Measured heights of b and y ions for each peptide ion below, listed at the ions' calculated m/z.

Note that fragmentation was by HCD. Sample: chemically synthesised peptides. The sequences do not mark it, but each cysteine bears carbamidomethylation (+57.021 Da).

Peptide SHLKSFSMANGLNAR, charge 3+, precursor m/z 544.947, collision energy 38
1167.557  68 y11+; 933.457  68 y9+; 846.425  155 y8+; 787.410  49 b7+; 715.385  609 y7+; 700.378  82 b6+; 694.343  48 b13++; 644.347  825 y6+; 637.322  46 b12++; 553.309  61 b5+
530.305  628 y5+; 473.283  146 y4+; 360.199  329 y3+; 338.182  498 b3+; 246.156  106 y2+; 225.098  1000 b2+; 175.119  601 y1+

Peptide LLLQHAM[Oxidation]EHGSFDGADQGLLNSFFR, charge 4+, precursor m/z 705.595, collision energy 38
1081.579  47 y9+; 962.436  162 b18++; 953.520  317 y8+; 952.492  61 b8+; 933.926  76 b17++; 896.499  121 y7+; 869.896  229 b16++; 823.449  45 b7+; 812.383  249 b15++; 783.415  894 y6+
776.864  348 b14++; 748.354  178 b13++; 676.414  53 b6+; 670.331  1000 y5+; 617.306  73 b11++; 605.377  50 b5+; 573.790  36 b10++; 556.288  325 y4+; 469.256  171 y3+; 340.259  79 b3+
322.187  147 y2+; 227.175  400 b2+; 175.119  282 y1+

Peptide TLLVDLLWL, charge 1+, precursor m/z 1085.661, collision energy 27
954.566  358 b8+; 655.403  1000 b6+; 542.318  729 b5+; 328.223  400 b3+; 318.181  300 y2+

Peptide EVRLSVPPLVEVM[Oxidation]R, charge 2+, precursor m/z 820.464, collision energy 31
1465.808  90 b13+; 1318.773  73 b12+; 1255.708  92 y11+; 1219.704  227 b11+; 1090.662  120 b10+; 991.594  128 b9+; 956.523  366 y8+; 755.942  1000 y13++; 706.408  87 y12++; 684.404  350 b6+
498.303  66 b4+; 496.300  58 b9++; 478.765  105 y8++; 421.223  129 y3+; 385.219  243 b3+; 175.119  371 y1+

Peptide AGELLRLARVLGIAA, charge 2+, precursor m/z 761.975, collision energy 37
883.572  290 y9+; 770.488  139 y8+; 753.462  80 b7+; 726.456  1000 y14++; 717.451  125 b14++; 699.451  169 y7+; 681.933  150 b13++; 640.378  126 b6+; 633.424  422 y12++; 625.391  131 b12++
490.804  164 b9++; 484.277  87 b5+; 371.193  210 b4+; 258.108  403 b3+; 161.092  287 y2+; 129.066  127 b2+

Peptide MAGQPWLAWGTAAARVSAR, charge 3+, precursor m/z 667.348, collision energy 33
1145.617  8 y11+; 959.538  8 y10+; 934.998  61 y18++; 899.479  123 y17++; 870.968  8 y16++; 806.939  1000 y15++; 758.413  105 y14++; 665.373  169 y13++; 608.831  178 y12++; 573.312  102 y11++
485.218  53 b5+; 480.273  57 y10++; 388.165  44 b4+; 260.106  42 b3+; 203.085  151 b2+; 175.119  64 y1+

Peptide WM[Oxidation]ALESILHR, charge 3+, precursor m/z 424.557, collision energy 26
938.542  26 y8+; 867.505  114 y7+; 754.421  304 y6+; 734.318  59 b6+; 647.286  48 b5+; 625.378  354 y5+; 543.292  222 y9++; 538.346  168 y4+; 518.243  73 b4+; 469.775  189 y8++
434.256  99 y7++; 425.262  1000 y3+; 405.159  86 b3+; 377.714  45 y6++; 334.122  92 b2+; 313.193  121 y5++; 312.178  431 y2+; 269.677  43 y4++; 213.135  132 y3++; 175.119  178 y1+
156.593  48 y2++

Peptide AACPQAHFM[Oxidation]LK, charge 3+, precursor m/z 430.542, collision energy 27
987.508  116 y8+; 890.455  80 y7+; 762.397  146 y6+; 691.360  117 y5+; 609.792  89 y10++; 574.273  519 y9++; 554.301  104 y4+; 494.258  1000 y8++; 303.112  95 b3+; 260.197  70 y2+
147.113  319 y1+; 143.081  221 b2+